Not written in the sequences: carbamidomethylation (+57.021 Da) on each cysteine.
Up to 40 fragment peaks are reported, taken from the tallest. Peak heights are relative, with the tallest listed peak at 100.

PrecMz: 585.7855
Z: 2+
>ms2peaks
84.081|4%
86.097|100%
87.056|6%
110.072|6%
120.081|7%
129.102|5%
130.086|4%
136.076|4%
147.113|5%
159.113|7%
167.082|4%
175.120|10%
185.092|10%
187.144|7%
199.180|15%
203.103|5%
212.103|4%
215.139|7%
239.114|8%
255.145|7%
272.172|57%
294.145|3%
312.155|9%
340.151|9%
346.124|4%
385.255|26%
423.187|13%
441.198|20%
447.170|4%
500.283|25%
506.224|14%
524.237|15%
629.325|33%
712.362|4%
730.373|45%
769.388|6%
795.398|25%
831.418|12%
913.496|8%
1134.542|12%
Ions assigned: imm L/I at 86.097, y2 at 272.172, y6 at 730.373, y5 at 629.325, y3 at 385.255, y4 at 500.283, b4 at 441.198, b5-H2O at 524.237, b4-H2O at 423.187, y7 at 831.418, y1 at 175.120, int TT-H2O at 185.092, a3 at 312.155, b3 at 340.151, int LT-CO at 187.144, y2-NH3 at 255.145, int LT at 215.139, int TT at 203.103, int TED at 346.124, y6-H2O at 712.362, int TTED at 447.170
Rank 1: (pyro)-QDLTTEDIPR [0.99]
Precursor error: +0.0 ppm; Explained intensity: 74%; Bonds covered: 7 of 9; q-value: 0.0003; Observed mass: 1169.556 Da; Order taken from the database: Q1-L3

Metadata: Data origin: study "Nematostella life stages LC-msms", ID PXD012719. The specimen is from Nematostella vectensis. Digestion enzyme: trypsin. Mass spectrometer used: Q Exactive. These are deconvoluted peaks, so an ion of higher charge, the precursor included, can appear at its 1+ m/z.